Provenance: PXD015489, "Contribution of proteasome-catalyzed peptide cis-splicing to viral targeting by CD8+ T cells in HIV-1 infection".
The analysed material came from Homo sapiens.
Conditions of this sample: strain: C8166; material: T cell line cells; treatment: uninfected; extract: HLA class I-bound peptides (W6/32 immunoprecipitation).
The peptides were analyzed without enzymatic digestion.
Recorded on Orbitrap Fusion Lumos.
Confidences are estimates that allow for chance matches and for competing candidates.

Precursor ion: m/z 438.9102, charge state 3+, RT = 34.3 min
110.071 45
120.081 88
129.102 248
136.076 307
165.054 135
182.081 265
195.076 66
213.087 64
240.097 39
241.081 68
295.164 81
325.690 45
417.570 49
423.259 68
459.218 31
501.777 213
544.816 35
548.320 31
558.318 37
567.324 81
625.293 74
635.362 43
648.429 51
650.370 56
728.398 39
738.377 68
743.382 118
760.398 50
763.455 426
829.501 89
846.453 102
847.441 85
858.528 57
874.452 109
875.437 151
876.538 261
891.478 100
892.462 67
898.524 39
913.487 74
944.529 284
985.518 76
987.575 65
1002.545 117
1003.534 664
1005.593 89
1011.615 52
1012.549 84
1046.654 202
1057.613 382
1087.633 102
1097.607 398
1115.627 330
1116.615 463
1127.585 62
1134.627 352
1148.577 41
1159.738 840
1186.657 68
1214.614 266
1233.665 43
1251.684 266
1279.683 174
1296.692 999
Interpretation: QELDRLHKLY - 99%
Molecular formula: C59H95N17O17; Monoisotopic mass: 1313.7092 Da; Explained intensity: 39%; Bond coverage: 7 of 9; Protein: Sodium channel and clathrin linker 1 (SCLT1, Q96NL6); Position in protein: 156-165; Measured neutral mass: 1313.709 Da; Order not fixed by the main ion series: R5-H7
Fragment matches:
110.071 45 imm. H
120.081 88 ?
129.102 248 ?
136.076 307 imm. Y
165.054 135 ?
182.081 265 y1
195.076 66 ?
213.087 64 ?
240.097 39 b2-H2O
241.081 68 b2-NH3
295.164 81 y2
325.690 45 ?
417.570 49 ?
423.259 68 y3
459.218 31 ?
501.777 213 b8-H2O^2
544.816 35 ?
548.320 31 ?
558.318 37 b9-H2O^2
567.324 81 b9^2
625.293 74 b5-NH3
635.362 43 ?
648.429 51 ?
650.370 56 ?
728.398 39 ?
738.377 68 b6-NH3
743.382 118 ?
760.398 50 ?
763.455 426 ?
829.501 89 y6
846.453 102 ?
847.441 85 ?
858.528 57 ?
874.452 109 b7-H2O
875.437 151 b7-NH3
876.538 261 ?
891.478 100 ?
892.462 67 b7
898.524 39 ?
913.487 74 ?
944.529 284 y7
985.518 76 ?
987.575 65 ?
1002.545 117 b8-H2O
1003.534 664 b8-NH3
1005.593 89 ?
1011.615 52 ?
1012.549 84 ?
1046.654 202 ?
1057.613 382 y8
1087.633 102 ?
1097.607 398 ?
1115.627 330 b9-H2O
1116.615 463 b9-NH3
1127.585 62 ?
1134.627 352 ?
1148.577 41 ?
1159.738 840 ?
1186.657 68 y9
1214.614 266 ?
1233.665 43 ?
1251.684 266 ?
1279.683 174 ?
1296.692 999 ?